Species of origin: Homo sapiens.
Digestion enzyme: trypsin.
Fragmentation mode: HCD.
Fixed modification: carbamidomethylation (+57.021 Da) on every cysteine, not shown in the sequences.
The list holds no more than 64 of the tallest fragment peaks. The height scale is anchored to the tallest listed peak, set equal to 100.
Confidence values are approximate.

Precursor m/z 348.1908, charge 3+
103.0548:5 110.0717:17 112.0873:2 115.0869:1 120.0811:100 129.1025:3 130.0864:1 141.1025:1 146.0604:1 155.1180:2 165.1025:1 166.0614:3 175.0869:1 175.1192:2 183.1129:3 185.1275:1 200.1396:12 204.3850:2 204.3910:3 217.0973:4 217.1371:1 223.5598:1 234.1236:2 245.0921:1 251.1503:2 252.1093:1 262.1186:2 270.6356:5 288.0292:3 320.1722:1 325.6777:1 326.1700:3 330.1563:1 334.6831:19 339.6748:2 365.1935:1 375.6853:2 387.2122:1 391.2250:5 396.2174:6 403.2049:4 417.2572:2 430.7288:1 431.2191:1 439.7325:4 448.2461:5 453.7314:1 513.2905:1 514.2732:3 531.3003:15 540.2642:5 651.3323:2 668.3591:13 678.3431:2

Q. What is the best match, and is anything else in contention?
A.
  FNIHNNRK	firm, 99%

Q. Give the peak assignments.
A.
- 120.0811: Imm-F
- 334.6831: y5^2
- 110.0717: Imm-H
- 531.3003: y4
- 668.3591: y5
- 391.2250: y6^2
- 448.2461: y7^2
- 439.7325: y7-NH3^2
- 326.1700: y5-NH3^2
- 129.1025: y1-H2O
- 514.2732: y4-NH3
- 651.3323: y5-NH3
- 262.1186: b2
- 417.2572: y3
- 234.1236: a2
- 251.1503: int. IH
- 112.0873: Imm-R-NH3
- 365.1935: int. NIH
- 245.0921: b2-NH3
- 130.0864: y1-NH3
- 252.1093: int. HN
- 513.2905: y4-H2O